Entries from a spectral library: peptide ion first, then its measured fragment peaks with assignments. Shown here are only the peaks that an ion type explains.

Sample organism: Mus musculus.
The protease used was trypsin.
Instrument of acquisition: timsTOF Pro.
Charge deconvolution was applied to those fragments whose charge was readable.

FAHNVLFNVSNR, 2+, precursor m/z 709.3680
356.1720 <1814> "b(3)"
442.2153 <723> "a(4)"
470.2139 <1775> "b(4)"
475.2601 <641> "y(4)"
569.2797 <2677> "b(5)"
589.3020 <1326> "y(5)"
682.3667 <1816> "b(6)"
736.3704 <4341> "y(6)"
849.4550 <6504> "y(7)"
948.5237 <4227> "y(8)"
1062.5669 <4867> "y(9)"
1199.6248 <10000> "y(10)"
How sure: confident, 99%

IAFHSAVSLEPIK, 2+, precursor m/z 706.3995
257.1378 <109> "internal-FH-28"
285.1332 <260> "internal-FH"
357.2488 <1127> "y(3)"
441.2574 <444> "a(4)"
469.2534 <509> "b(4)"
486.2912 <303> "y(4)"
556.2877 <423> "b(5)"
599.3774 <128> "y(5)"
627.3231 <485> "b(6)"
686.4061 <396> "y(6)"
697.3937 <588> "parent-18^2+"
726.3914 <527> "b(7)"
785.4734 <398> "y(7)"
795.4141 <280> "b(8)-18"
813.4194 <558> "b(8)"
856.5101 <212> "y(8)"
908.4965 <339> "b(9)-18"
926.5015 <145> "b(9)"
943.5461 <1787> "y(9)"
1037.5400 <153> "b(10)-18"
1055.5499 <874> "b(10)"
1062.5931 <467> "y(10)-18"
1080.6022 <1527> "y(10)"
1152.6025 <171> "b(11)"
1209.6639 <128> "y(11)-18"
1227.6711 <1451> "y(11)"
1265.6826 <100> "b(12)"
1298.7050 <1332> "y(12)"
1411.7909 <10000> "parent"
How sure: confident, 99%

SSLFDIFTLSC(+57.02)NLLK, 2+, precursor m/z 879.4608
270.1442 <1536> "b(3)-18"
288.1549 <1222> "b(3)"
362.2043 <456> "internal-IFT"
376.1841 <1810> "internal-LFD"
475.1995 <423> "internal-LSC(+57.02)N"
489.2723 <465> "internal-LFDI"
523.2565 <411> "internal-FDIF"
550.2507 <5073> "b(5)"
635.3387 <3098> "a(6)"
645.3234 <1825> "b(6)-18"
647.3535 <3962> "y(5)"
663.3335 <4192> "b(6)"
734.3842 <8853> "y(6)"
792.3912 <500> "b(7)-18"
810.4025 <1450> "b(7)"
847.4688 <5347> "y(7)"
893.4462 <656> "b(8)-18"
911.4484 <970> "b(8)"
948.5153 <8267> "y(8)"
1006.5182 <670> "b(9)-18"
1095.5850 <10000> "y(9)"
1190.6650 <1172> "y(10)-18"
1208.6633 <1475> "y(10)"
1323.6902 <1827> "y(11)"
1470.7640 <759> "y(12)"
1757.9008 <4744> "parent"
How sure: confident, 99%